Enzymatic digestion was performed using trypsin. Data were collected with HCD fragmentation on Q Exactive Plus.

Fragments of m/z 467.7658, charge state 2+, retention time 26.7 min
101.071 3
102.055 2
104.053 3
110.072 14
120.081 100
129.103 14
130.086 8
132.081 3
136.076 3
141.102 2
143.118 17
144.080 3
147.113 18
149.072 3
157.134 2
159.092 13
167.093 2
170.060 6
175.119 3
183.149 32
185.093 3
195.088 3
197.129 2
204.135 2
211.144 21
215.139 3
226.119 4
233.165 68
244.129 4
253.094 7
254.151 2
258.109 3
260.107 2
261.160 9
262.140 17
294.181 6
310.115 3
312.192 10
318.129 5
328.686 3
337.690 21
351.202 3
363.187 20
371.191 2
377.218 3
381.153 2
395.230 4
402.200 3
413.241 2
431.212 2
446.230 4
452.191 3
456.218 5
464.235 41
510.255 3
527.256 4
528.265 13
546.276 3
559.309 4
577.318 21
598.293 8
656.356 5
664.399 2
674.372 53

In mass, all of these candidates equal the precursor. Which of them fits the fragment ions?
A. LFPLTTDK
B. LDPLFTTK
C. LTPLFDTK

LFPLTTDK, choice A.

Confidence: confident
Annotation:
imm. F 120.081
y1-H2O+ 129.103
y1-NH3+ 130.086
y1+ 147.113
int PL-CO 183.149
int LT-H2O 197.129
int PL 211.144
int LT 215.139
a2+ 233.165
y2-H2O+ 244.129
b2+ 261.160
y2+ 262.140
int PLT-H2O 294.181
int PLT 312.192
int TTD 318.129
y6-H2O++ 328.686
y6++ 337.690
y3+ 363.187
int PLTT 413.241
int LTTD 431.212
y4+ 464.235
int PLTTD 528.265
y5-H2O+ 559.309
y5+ 577.318
y6-H2O+ 656.356
y6+ 674.372